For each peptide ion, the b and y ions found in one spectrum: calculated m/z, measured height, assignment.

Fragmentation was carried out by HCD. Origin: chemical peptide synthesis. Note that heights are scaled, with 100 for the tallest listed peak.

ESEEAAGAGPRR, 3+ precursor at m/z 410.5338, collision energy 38
175.119: 41 "y1"
214.640: 3 "y3++"
217.082: 17 "b2"
243.151: 8 "y4++"
278.669: 9 "y5++"
307.180: 50 "y6++"
342.699: 80 "y7++"
346.124: 5 "b3"
378.217: 100 "y8++"
428.273: 4 "y3"
442.738: 47 "y9++"
485.294: 8 "y4"
507.260: 15 "y10++"
550.776: 10 "y11++"
556.331: 2 "y5"
613.353: 12 "y6"
684.390: 8 "y7"
755.427: 3 "y8"

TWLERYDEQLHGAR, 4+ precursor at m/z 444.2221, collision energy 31
175.119: 11 "y1"
220.622: 27 "y4++"
246.156: 2 "y2"
277.164: 6 "y5++"
288.134: 15 "b2"
303.178: 35 "y3"
341.193: 2 "y6++"
405.714: 4 "y7++"
415.543: 3 "y10+++"
440.236: 48 "y4"
458.557: 12 "y11+++"
463.228: 2 "y8++"
491.237: 5 "b11+++"
496.251: 100 "y12+++"
544.760: 2 "y9++"
553.320: 16 "y5"
558.278: 17 "y13+++"
622.810: 2 "y10++"
681.379: 2 "y6"
687.331: 9 "y11++"
743.873: 10 "y12++"

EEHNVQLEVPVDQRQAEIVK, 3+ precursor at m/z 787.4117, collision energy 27
147.113: 29 "y1"
246.181: 21 "y2"
259.092: 3 "b2"
359.265: 11 "y3"
396.151: 39 "b3"
486.285: 100 "y8++"
488.308: 3 "y4"
490.228: 8 "b8++"
510.194: 34 "b4"
539.762: 5 "b9++"
543.799: 2 "y9++"
609.263: 44 "b5"
641.859: 58 "y11++"
687.404: 2 "y6"
691.394: 39 "y12++"
737.321: 16 "b6"
755.915: 37 "y13++"
812.457: 44 "y14++"
850.405: 13 "b7"
876.486: 98 "y15++"
926.020: 50 "y16++"
936.964: 2 "b16++"
971.563: 8 "y8"
979.448: 23 "b8"
983.042: 66 "y17++"
1001.485: 27 "b17++"
1051.571: 8 "y18++"
1058.027: 23 "b18++"
1078.516: 29 "b9"
1086.590: 3 "y9"
1107.561: 23 "b19++"
1185.659: 2 "y10"
1282.711: 23 "y11"
1389.664: 13 "b12"

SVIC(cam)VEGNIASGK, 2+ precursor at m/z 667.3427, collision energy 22
187.108: 23 "b2"
204.134: 6 "y2"
291.166: 14 "y3"
300.192: 19 "b3"
362.203: 11 "y4"
460.222: 12 "b4"
475.287: 2 "y5"
517.750: 26 "y10++"
559.291: 9 "b5"
574.292: 100 "y11++"
589.330: 3 "y6"
623.827: 1 "y12++"
646.352: 25 "y7"
688.333: 6 "b6"
775.394: 47 "y8"
874.463: 38 "y9"
972.482: 5 "b9"
1034.494: 52 "y10"
1043.519: 4 "b10"
1130.551: 3 "b11"
1147.578: 17 "y11"

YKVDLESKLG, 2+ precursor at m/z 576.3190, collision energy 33
292.166: 32 "b2"
310.176: 2 "b5++"
317.218: 14 "y3"
391.234: 17 "b3"
404.250: 22 "y4"
494.787: 29 "y9++"
506.261: 4 "b4"
533.293: 12 "y5"
619.345: 1 "b5"
646.377: 23 "y6"
748.388: 2 "b6"
761.404: 48 "y7"
835.420: 3 "b7"
860.472: 100 "y8"
988.567: 6 "y9"